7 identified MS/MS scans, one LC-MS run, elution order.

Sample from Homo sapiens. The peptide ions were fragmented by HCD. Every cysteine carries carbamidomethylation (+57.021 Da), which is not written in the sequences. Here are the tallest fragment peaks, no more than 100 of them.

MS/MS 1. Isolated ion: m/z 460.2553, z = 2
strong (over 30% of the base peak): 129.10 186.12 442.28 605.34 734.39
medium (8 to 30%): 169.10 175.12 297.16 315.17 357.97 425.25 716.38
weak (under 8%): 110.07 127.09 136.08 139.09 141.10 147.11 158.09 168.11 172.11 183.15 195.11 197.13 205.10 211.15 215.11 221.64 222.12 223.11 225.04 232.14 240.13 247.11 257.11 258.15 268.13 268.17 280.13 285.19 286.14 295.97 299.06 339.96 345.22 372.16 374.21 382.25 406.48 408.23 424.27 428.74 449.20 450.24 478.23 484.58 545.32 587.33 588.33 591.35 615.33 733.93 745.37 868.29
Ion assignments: y1 +R (175.12) | y2 +G (232.14) | y3 +L (345.22) | y4 +P (442.28) | y4²⁺ (221.64) | y5 +Y (605.34) | y6 +E (734.39) | b2 +GK (186.12) | b3 +E (315.17) | b4 +Y (478.23) | y1-NH3 (158.09) | y2-NH3 (215.11) | y4-H2O (424.27) | y4-NH3 (425.25) | y6-H2O (716.38) | b2-H2O (168.11) | b2-NH3 (169.10) | b3-H2O (297.16) | a4 (450.24) | int PL-CO (183.15) | int PL (211.15) | int KE-H2O (240.13) | int KE (258.15) | int PLG (268.17) | int YPL (374.21) | imm. Y (136.08)
Candidate sequences:
1. GKEYPLGR | 0.99

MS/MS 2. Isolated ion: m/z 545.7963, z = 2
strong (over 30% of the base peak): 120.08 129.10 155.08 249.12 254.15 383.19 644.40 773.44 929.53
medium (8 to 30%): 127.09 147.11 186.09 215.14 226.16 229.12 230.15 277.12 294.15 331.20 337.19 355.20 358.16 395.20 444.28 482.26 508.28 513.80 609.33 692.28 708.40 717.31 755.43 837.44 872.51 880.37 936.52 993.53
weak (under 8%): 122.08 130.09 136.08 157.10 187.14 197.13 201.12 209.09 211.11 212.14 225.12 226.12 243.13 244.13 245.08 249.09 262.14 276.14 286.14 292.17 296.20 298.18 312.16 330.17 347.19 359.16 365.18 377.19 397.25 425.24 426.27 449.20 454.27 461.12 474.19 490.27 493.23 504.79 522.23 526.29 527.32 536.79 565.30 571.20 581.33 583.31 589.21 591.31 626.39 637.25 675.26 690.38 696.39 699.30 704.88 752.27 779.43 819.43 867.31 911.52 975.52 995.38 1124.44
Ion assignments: y1 +K (147.11) | y2 +M[+15.9949] (294.15) | y3 +T (395.20) | y4 +L (508.28) | y5 +T (609.33) | y6 +V (708.40) | y7 +E (837.44) | y8 +V (936.52) | y9 +G (993.53) | b2 +PG (155.08) | b3 +V (254.15) | b4 +E (383.19) | b5 +V (482.26) | b6 +T (583.31) | b7 +L (696.39) | y1-H2O (129.10) | y1-NH3 (130.09) | y2-CH4SO (230.15) | y2-H2O (276.14) | y2-NH3 (277.12) | y3-CH4SO (331.20) | y3-H2O (377.19) | y4-CH4SO (444.28) | y4-H2O (490.27) | y6-CH4SO (644.40) | y6-H2O (690.38) | y7-CH4SO (773.44) | y7-H2O (819.43) | y8-CH4SO (872.51) | y9-CH4SO (929.53) | y9-H2O (975.52) | b4-H2O (365.18) | b6-H2O (565.30) | b8-H2O (779.43) | a2 (127.09) | a3 (226.16) | a4 (355.20) | a5 (454.27) | precursor-CH4SO²⁺ (513.80) | precursor-H2O²⁺ (536.79) | int GVE (286.14) | int EVT-H2O (312.16) | int EVT (330.17)
Candidate sequences:
1. PGVEVTLTM[+15.9949]K | 0.99

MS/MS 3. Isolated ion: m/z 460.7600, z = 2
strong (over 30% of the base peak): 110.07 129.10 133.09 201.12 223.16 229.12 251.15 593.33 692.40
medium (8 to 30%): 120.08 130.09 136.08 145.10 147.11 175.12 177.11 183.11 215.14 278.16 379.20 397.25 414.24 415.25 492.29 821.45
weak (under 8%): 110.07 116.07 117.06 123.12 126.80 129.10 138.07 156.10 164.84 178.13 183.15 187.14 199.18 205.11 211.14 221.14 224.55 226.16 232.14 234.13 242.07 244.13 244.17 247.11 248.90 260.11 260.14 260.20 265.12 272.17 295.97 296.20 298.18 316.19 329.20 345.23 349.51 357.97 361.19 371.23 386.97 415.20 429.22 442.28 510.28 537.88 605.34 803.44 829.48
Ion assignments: y1 +K (147.11) | y2 +M (278.16) | y3 +T (379.20) | y4 +L (492.29) | y5 +T (593.33) | y6 +V (692.40) | y7 +E (821.45) | b2 +VE (229.12) | y1-H2O (129.10) | y1-NH3 (130.09) | y2-H2O (260.14) | y3-H2O (361.19) | y7-H2O (803.44) | a2 (201.12) | int TL-CO (187.14) | int TL (215.14) | int TLT-H2O (298.18) | int TLT (316.19) | int VTLT (415.25)
Candidate sequences:
1. VEVTLTMK | 0.99

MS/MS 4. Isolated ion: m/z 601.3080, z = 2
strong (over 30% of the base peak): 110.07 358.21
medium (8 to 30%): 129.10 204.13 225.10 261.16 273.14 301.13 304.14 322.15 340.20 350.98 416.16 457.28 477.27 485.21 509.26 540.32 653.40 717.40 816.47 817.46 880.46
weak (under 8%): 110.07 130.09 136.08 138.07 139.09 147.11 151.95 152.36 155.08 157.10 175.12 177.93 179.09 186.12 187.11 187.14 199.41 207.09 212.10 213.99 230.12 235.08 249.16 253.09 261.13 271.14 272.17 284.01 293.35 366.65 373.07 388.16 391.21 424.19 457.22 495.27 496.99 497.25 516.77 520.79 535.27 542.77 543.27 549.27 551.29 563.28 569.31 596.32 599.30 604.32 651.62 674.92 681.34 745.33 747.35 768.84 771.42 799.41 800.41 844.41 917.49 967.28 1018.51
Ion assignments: y1 +K (147.11) | y2 +G (204.13) | y3 +G (261.16) | y4 +P (358.21) | y5 +V (457.28) | y6 +M[+15.9949] (604.32) | y7 +L (717.40) | y8 +Y (880.46) | y9²⁺ +H (509.26) | b3 +PSH (322.15) | b4 +Y (485.21) | b6 +LM[+15.9949] (745.33) | b7 +V (844.41) | y1-H2O (129.10) | y1-NH3 (130.09) | y2-H2O (186.12) | y2-NH3 (187.11) | y4-H2O (340.20) | y6-CH4SO (540.32) | y7-CH4SO (653.40) | y9-CH4SO²⁺ (477.27) | b3-H2O (304.14) | b6-CH4SO (681.34) | a2 (157.10) | a4 (457.22) | precursor-CH4SO²⁺ (569.31) | int PG (155.08) | int SH-H2O (207.09) | int PGG (212.10) | int SH (225.10) | int HY-CO (273.14) | int HY (301.13) | int SHY (388.16) | int YLM[+15.9949] (424.19) | imm. H (110.07) | imm. Y (136.08)
Candidate sequences:
1. PSHYLM[+15.9949]VPGGK | 0.99

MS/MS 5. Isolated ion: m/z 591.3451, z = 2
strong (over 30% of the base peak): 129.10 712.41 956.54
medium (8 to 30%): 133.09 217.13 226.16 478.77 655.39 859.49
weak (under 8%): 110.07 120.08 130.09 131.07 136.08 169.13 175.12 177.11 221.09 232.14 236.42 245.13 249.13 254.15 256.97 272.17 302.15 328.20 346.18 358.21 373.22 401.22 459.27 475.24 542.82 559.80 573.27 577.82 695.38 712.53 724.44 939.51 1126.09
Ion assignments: y1 +R (175.12) | y2 +G (232.14) | y3 +N (346.18) | y4 +I (459.27) | y6 +PV (655.39) | y6²⁺ (328.20) | y7 +G (712.41) | y8 +F (859.49) | y9 +P (956.54) | y9²⁺ (478.77) | y10²⁺ +K (542.82) | b2 +PK (226.16) | y7-NH3 (695.38) | y9-NH3 (939.51) | int PF-CO (217.13) | int PF (245.13) | int GPV (254.15) | int PFG (302.15) | int KPF (373.22) | int FGPV (401.22) | imm. F (120.08)
Candidate sequences:
1. PKPFGPVINGR | 0.99

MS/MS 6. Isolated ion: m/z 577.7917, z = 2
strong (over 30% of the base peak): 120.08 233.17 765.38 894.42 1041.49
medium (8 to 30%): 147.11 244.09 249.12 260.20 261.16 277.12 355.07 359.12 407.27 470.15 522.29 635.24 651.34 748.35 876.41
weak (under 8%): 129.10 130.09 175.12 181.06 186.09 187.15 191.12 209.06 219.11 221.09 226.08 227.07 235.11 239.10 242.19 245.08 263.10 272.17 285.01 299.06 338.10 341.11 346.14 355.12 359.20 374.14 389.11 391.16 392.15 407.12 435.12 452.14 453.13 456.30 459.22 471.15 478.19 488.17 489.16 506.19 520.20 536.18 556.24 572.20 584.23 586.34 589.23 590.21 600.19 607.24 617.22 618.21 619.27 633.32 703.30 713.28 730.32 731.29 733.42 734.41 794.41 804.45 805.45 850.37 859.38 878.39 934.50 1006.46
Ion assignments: y1 +K (147.11) | y2 +L (260.20) | y3 +F (407.27) | y4 +D (522.29) | y5 +E (651.34) | y6 +N (765.38) | y7 +E (894.42) | y8 +F (1041.49) | b2 +IF (261.16) | y1-H2O (129.10) | y1-NH3 (130.09) | y2-H2O (242.19) | y5-H2O (633.32) | y7-H2O (876.41) | b6-NH3 (731.29) | a2 (233.17) | int EN-H2O (226.08) | int ED-H2O (227.07) | int DF-CO (235.11) | int EN (244.09) | int ED (245.08) | int FE-CO (249.12) | int DF (263.10) | int FE (277.12) | int NED-H2O (341.11) | int NED (359.12) | int EDF-H2O (374.14) | int FEN (391.16) | int EDF (392.15) | int NEDF (506.19) | int FENE (520.20) | imm. F (120.08)
Candidate sequences:
1. IFENEDFLK | 0.99

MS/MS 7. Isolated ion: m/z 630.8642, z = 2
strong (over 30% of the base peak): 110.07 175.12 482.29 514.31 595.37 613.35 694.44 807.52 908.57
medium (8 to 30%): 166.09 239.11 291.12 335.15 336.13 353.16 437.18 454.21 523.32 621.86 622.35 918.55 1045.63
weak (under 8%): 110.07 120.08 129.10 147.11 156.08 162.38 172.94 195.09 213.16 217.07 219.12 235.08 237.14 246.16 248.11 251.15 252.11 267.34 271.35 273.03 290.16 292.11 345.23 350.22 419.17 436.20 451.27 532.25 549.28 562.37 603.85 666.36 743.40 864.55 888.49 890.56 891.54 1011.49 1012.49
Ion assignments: y1 +R (175.12) | y2 +A (246.16) | y3 +V (345.23) | y4 +H (482.29) | y5 +L (595.37) | y6 +V (694.44) | y7 +L (807.52) | y8 +T (908.57) | y9 +H (1045.63) | y9²⁺ (523.32) | b3 +TNH (353.16) | b4 +T (454.21) | b6 +LV (666.36) | y8-H2O (890.56) | y8-NH3 (891.54) | y9-H2O²⁺ (514.31) | b3-H2O (335.15) | b3-NH3 (336.13) | b4-H2O (436.20) | b4-NH3 (437.18) | b5-H2O (549.28) | precursor-H2O²⁺ (621.86) | precursor-NH3²⁺ (622.35) | int LV (213.16) | int HV (237.14) | int HT (239.11) | int LH (251.15) | int NH (252.11) | int VLH (350.22) | int HTLV (451.27) | imm. H (110.07)
Candidate sequences:
1. TNHTLVLHVAR | 0.99